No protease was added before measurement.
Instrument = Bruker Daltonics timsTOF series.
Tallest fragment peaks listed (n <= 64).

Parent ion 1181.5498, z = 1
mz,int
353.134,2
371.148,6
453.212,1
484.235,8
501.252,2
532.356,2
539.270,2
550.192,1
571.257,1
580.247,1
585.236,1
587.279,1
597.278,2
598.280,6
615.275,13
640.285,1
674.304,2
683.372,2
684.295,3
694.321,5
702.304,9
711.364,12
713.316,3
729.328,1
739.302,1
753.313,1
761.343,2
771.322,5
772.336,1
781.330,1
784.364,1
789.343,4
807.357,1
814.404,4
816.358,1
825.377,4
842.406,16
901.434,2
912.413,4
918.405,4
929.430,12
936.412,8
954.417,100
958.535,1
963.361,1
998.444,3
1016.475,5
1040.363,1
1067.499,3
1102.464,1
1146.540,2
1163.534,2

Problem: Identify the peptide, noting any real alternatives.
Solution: NIPGSELMSSF
Confidence: high, 99%

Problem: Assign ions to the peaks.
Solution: 371.15 internal PGSE; 484.24 internal PGSEL; 598.28 b6; 615.28 internal PGSELM; 683.37 a7; 711.36 b7; 713.32 y6; 814.40 a8; 825.38 b8-NH3; 842.41 b8; 901.43 a9; 912.41 b9-NH3; 929.43 b9; 936.41 y9-H2O; 954.42 y9; 998.44 b10-H2O; 1016.48 b10; 1067.50 y10; 1163.53 precursor-H2O

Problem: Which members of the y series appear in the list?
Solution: y6, y9 and y10.

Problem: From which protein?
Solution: Lamina-associated polypeptide 2, isoform alpha (TMPO, P42166), residues 450 to 460.